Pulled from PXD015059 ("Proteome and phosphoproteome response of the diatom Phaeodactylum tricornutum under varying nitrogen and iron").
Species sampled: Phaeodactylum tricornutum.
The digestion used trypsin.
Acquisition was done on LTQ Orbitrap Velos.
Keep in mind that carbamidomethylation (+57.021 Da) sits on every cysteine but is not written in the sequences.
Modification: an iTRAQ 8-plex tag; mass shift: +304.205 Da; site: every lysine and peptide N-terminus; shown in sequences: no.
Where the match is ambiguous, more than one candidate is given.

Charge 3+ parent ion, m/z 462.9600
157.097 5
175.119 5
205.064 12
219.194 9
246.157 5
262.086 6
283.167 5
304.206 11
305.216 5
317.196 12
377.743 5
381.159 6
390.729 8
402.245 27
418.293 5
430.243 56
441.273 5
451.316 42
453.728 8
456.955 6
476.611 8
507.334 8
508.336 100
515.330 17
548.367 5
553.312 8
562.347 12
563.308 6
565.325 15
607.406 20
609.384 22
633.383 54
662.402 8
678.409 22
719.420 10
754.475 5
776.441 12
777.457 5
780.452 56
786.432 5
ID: TVGAFVGK
ID confidence: near certain, 99%
PTMs: only the fixed ones; Elemental formula: C50[13C]14H107N15[15N]2O16; From protein: MMS19 nucleotide excision repair protein (PHATRDRAFT_47017, B7G264); Protein positions: 674-681; Protein's organism: Phaeodactylum tricornutum; Order not fixed by the main ion series: T1-G3
Peak annotations:
157.097: int(VG)
246.157: y2-NH3++
304.206: y3++
377.743: y4++
451.316: y1
456.955: p-H2O+++
508.336: y2
562.347: b3
607.406: y3
633.383: b4
754.475: y4
780.452: b5